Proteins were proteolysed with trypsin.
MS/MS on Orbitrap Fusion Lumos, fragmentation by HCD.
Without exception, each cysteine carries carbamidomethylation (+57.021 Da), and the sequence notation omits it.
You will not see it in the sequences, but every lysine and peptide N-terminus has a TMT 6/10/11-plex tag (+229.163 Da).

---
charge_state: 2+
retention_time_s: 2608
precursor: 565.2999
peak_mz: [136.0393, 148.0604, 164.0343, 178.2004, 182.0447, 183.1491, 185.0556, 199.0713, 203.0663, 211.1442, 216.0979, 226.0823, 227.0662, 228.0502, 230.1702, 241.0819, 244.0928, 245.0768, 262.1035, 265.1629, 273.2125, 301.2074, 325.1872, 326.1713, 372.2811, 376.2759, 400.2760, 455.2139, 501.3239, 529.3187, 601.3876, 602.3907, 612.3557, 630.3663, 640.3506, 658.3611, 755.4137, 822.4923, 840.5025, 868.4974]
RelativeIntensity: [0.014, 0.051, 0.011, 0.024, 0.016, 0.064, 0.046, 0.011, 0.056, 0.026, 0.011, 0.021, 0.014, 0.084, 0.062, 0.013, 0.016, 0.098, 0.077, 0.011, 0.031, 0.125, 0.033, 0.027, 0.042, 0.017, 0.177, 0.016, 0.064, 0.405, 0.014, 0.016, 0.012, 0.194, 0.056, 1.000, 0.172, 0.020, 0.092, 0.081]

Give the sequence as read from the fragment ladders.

For precursor m/z 565.2999 and charge 2+: neutral mass 1128.585 Da.

The b ions, taken from the N-terminus, build up from a proton (1.007):
b1 301.2074: +300.2001 = A with the terminal +229.16
b2 400.2760: +99.0686 = V
b3 529.3187: +129.0427 = E
b4 658.3611: +129.0424 = E
b5 755.4137: +97.0526 = P
b6 868.4974: +113.0837 = L/I
MH+ minus water minus the last b ion: 243.08 = possibly D + Q, or E + N, or G + W (order not shown)

Sequence with mass gaps: AVEEPL{243.08}. Leu and Ile weigh the same, so both are written L.

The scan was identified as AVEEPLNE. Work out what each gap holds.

- NE: calculated 243.086, observed 243.08
Total: 1128.587 Da calculated, 1128.585 Da from the precursor.

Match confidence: 0.99
Fragment annotation:
mz,ion
148.0604,y1
183.1491,int PL-CO
211.1442,int PL
230.1702,tag ion
244.0928,y2-H2O
245.0768,y2-NH3
262.1035,y2
273.2125,a1
301.2074,b1
325.1872,int PLN
372.2811,a2
400.2760,b2
455.2139,y4-NH3
501.3239,a3
529.3187,b3
630.3663,a4
640.3506,b4-H2O
658.3611,b4
755.4137,b5
840.5025,a6
868.4974,b6